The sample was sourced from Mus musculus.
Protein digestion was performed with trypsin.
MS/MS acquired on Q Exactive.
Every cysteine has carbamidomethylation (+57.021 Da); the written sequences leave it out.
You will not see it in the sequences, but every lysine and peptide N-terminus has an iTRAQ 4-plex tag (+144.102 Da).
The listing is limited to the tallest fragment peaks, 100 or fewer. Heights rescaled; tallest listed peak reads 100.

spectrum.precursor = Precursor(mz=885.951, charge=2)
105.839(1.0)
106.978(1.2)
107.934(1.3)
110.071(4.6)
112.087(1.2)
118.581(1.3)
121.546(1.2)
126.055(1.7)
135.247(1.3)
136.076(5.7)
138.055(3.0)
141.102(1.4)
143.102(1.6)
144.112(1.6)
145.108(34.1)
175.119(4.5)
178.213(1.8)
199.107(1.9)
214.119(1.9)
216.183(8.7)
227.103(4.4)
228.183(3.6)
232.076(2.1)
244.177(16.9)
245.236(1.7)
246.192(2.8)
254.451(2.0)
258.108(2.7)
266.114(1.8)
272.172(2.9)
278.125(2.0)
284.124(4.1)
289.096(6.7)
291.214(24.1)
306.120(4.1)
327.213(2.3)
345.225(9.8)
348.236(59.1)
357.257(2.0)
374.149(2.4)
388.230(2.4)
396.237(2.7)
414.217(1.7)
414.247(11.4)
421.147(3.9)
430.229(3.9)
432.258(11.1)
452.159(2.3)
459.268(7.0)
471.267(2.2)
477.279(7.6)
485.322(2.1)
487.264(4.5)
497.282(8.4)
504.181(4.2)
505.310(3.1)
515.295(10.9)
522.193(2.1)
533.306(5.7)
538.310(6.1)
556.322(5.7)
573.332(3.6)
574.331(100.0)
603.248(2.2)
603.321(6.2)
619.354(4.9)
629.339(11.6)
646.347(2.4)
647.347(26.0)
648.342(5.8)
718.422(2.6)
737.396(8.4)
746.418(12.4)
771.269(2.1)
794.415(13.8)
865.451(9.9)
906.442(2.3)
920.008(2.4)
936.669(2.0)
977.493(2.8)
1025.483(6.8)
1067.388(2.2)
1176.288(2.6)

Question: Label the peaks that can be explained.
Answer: 136.076 (imm Y) | 145.108 (cleaved tag) | 199.107 (internal-PE-CO) | 214.119 (internal-NV) | 216.183 (a1+) | 227.103 (internal-PE) | 232.076 (internal-CA) | 244.177 (b1+) | 266.114 (internal-PEG-H2O) | 284.124 (internal-PEG) | 289.096 (internal-CAG) | 291.214 (y1+) | 327.213 (b2-H2O+) | 345.225 (b2+) | 348.236 (y2+) | 374.149 (internal-NVC) | 414.247 (b3-H2O+) | 432.258 (b3+) | 452.159 (internal-CAGY) | 459.268 (y3-H2O+) | 477.279 (y3+) | 505.310 (a4+) | 515.295 (b4-H2O+) | 533.306 (b4+) | 556.322 (y4-H2O+) | 574.331 (y4+) | 619.354 (a5+) | 629.339 (b5-H2O+) | 647.347 (b5+) | 718.422 (a6+) | 737.396 (y5+) | 746.418 (b6+) | 794.415 (y6+) | 865.451 (y7+) | 906.442 (b7+) | 977.493 (b8+) | 1025.483 (y8+)

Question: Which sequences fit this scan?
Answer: VTSTNVCAGYPEGK
Chance of being right: 99%

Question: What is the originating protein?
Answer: Acrosin (Acr, P23578), residues 220 to 233.

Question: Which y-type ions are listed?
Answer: y1, y2, y3, y4, y5, y6, y7 and y8.